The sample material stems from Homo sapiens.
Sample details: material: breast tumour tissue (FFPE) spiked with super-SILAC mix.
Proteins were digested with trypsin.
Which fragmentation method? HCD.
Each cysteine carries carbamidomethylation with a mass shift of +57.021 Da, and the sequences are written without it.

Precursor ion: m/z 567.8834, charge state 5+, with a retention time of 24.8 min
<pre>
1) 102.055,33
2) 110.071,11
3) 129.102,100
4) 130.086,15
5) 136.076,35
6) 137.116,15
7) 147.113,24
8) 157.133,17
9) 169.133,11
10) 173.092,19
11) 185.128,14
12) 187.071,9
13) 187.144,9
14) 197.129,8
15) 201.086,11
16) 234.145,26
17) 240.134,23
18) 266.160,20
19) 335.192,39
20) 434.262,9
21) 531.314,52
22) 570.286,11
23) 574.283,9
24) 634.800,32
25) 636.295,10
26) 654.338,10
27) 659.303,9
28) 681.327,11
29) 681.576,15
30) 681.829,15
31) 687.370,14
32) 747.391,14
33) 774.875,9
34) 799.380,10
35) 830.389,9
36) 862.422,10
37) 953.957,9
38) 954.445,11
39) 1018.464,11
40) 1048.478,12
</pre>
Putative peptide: IAEKGSTIETEQKEDKGEDSEPVTSK (99%)
Modifications: none
Chemical formula: C117H195N31O50
Precursor mass error: +4.8 ppm
Share of listed intensity explained: 69%
Residues the ladder does not order: I1-A2, E3-T7, T10-Q12, K13-K16, G17-E18, S20-E21
Identified fragments: 102.055 -> imm. E, 129.102 -> y1-H2O+, 130.086 -> y1-NH3+, 147.113 -> y1+, 157.133 -> a2+, 169.133 -> int PV-CO, 173.092 -> int AE-CO, 185.128 -> b2+, 187.071 -> int GE, 197.129 -> int PV, 201.086 -> int AE, 234.145 -> y2+, 266.160 -> y5++, 335.192 -> y3+, 434.262 -> y4+, 531.314 -> y5+, 636.295 -> y17+++, 687.370 -> b7+, 747.391 -> y7+, 774.875 -> y14++, 830.389 -> y15-NH3++, 862.422 -> y8+, 953.957 -> y17++, 1018.464 -> y18++, 1048.478 -> y10+